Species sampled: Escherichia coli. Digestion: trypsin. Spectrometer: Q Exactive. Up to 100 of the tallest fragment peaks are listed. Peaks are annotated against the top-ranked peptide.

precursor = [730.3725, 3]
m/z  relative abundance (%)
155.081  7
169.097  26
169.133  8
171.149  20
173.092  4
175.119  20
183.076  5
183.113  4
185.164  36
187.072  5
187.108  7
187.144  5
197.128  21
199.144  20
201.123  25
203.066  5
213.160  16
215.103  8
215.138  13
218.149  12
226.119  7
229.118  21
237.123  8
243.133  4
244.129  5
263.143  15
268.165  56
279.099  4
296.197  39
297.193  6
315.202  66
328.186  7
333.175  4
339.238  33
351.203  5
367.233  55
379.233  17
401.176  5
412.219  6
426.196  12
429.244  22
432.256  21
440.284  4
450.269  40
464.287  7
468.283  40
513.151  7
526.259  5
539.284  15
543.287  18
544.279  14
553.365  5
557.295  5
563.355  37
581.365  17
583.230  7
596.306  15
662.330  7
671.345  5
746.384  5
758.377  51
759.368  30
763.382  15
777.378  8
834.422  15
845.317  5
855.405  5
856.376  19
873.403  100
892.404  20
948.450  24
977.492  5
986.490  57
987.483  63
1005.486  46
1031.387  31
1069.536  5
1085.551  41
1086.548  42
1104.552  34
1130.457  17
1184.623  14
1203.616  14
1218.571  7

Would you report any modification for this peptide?
Yes, the peptide is modified: deamidation on N8.

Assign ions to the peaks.
y2 +AK (218.149) | y3 +P (315.202) | y4 +N (429.244) | y5 +N (543.287) | y6 +Q (671.345) | y7 +S (758.377) | y8 +D (873.403) | y9 +L (986.490) | y10 +V (1085.551) | y11 +V (1184.623) | b5 (557.295) | b7 +GY (777.378) | b8 +N[+0.9840] (892.404) | b9 +L (1005.486) | b10 +V (1104.552) | b11 +V (1203.616) | y2-NH3 (201.123) | y3-H2O (297.193) | y4-NH3 (412.219) | y5-NH3 (526.259) | y8-NH3 (856.376) | b2-H2O (183.076) | b4-H2O (426.196) | b5-H2O (539.284) | b6-H2O (596.306) | b7-H2O (759.368) | b9-H2O (987.483) | b10-H2O (1086.548) | a2 (173.092) | a9 (977.492) | internal PA (169.097) | internal VV-CO (171.149) | internal LV-CO (185.164) | internal AD (187.072) | internal VV (199.144) | internal DS (203.066) | internal LV (213.160) | internal N[+0.9840]L (229.118) | internal DK (244.129) | internal YN[+0.9840] (279.099) | internal N[+0.9840]LV (328.186)

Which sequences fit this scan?
- EADKLGYN[+0.9840]LVVLDSQNNPAK (confidence 0.99)